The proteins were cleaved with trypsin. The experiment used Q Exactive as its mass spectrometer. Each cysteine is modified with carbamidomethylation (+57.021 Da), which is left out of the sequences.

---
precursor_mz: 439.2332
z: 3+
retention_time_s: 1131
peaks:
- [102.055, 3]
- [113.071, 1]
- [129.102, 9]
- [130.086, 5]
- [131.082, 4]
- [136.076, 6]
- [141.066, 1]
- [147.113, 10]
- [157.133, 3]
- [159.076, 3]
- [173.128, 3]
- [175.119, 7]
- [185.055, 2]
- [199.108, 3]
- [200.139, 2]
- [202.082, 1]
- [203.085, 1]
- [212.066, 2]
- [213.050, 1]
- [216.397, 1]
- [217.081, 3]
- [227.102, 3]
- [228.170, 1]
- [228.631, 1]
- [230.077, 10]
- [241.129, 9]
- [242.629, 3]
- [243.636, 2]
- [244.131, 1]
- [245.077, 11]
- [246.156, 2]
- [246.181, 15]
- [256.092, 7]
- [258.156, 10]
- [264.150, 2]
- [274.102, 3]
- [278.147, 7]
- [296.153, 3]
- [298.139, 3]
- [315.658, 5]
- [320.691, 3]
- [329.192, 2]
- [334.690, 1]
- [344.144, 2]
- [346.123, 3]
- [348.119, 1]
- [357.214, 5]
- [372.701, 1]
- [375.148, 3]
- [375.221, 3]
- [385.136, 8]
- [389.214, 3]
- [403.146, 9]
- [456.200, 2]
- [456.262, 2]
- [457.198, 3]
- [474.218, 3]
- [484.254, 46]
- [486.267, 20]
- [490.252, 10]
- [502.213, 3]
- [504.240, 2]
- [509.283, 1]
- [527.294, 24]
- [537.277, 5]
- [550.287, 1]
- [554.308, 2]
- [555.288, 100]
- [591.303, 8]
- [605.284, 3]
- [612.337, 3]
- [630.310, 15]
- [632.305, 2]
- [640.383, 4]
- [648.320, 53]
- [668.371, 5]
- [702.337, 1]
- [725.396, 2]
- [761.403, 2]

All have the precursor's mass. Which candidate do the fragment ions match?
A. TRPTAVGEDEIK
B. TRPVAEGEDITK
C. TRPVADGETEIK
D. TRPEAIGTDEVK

The answer is TRPEAIGTDEVK, option D.

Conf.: 99%
Interpreted peaks:
102.055  E immonium
129.102  y1-H2O
130.086  y1-NH3
131.082  int. GT-CO
141.066  int. GT-H2O
147.113  y1
159.076  int. GT
199.108  int. PE-CO
217.081  int. TD
227.102  int. PE
228.170  y2-H2O
241.129  b2-NH3
242.629  b4(2+)
245.077  int. DE
246.181  y2
256.092  int. GTD-H2O
258.156  b2
274.102  int. GTD
278.147  b5(2+)
296.153  y5(2+)
298.139  int. PEA
315.658  y6-H2O(2+)
334.690  b6(2+)
344.144  int. DEV
346.123  int. TDE
357.214  y3-H2O
375.221  y3
403.146  int. GTDE
484.254  b4
490.252  y4
527.294  a5
537.277  b5-H2O
555.288  b5
591.303  y5
630.310  y6-H2O
648.320  y6
668.371  b6
725.396  b7
761.403  y7